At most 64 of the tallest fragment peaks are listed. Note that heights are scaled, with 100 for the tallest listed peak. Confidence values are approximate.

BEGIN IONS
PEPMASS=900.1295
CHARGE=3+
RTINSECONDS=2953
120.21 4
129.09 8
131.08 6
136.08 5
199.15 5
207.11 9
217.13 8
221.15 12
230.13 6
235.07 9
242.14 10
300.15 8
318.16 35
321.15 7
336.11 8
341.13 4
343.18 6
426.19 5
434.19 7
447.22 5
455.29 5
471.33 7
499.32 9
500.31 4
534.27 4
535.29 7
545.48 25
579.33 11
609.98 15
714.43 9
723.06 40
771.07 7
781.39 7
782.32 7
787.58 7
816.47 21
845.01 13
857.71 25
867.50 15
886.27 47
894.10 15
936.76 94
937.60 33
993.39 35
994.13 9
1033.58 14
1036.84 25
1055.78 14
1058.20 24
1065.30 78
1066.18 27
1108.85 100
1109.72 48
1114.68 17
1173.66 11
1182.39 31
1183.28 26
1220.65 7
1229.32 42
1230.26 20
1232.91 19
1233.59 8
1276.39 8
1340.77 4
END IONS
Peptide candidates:
1. FSTFSGSITGPLYTHRQPSVTISSK (confidence 99%)
Modifications: none; Mass error: -3.5 ppm; Backbone bonds with an ion: 14 of 24; Protein match: Neurofilament medium polypeptide (Nefm, P08553); Residues: 410-434; Order not fixed by the main ion series: P11-Y13, T14-V20, S23-K25
Annotation: 129.09 y1-H2O; 136.08 Imm-Y; 207.11 a2; 235.07 b2; 242.14 b4²⁺; 318.16 b3-H2O or y6²⁺; 321.15 y3; 336.11 b3; 434.19 y4; 455.29 a4; 535.29 y5; 714.43 b7; 857.71 y15²⁺; 886.27 y16²⁺; 894.10 p-H2O³⁺; 936.76 y17²⁺; 993.39 y18²⁺; 1036.84 y19²⁺; 1065.30 y20²⁺; 1108.85 y21²⁺; 1182.39 y22²⁺; 1232.91 y23²⁺; 1276.39 y24²⁺; 1340.77 y12

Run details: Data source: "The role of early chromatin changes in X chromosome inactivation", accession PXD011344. This sample is of Mus musculus origin. Sample details: strain: TX1072 female embryonic stem cell line or derived clone; material: embryonic stem cell nuclear extract; extract: anti-FLAG immunoprecipitation, on-bead digest. The peptides come from proteins digested with trypsin. Fragment spectra were generated by HCD and measured on Orbitrap Fusion. MS2 resolution: low (0.5 m/z tolerance).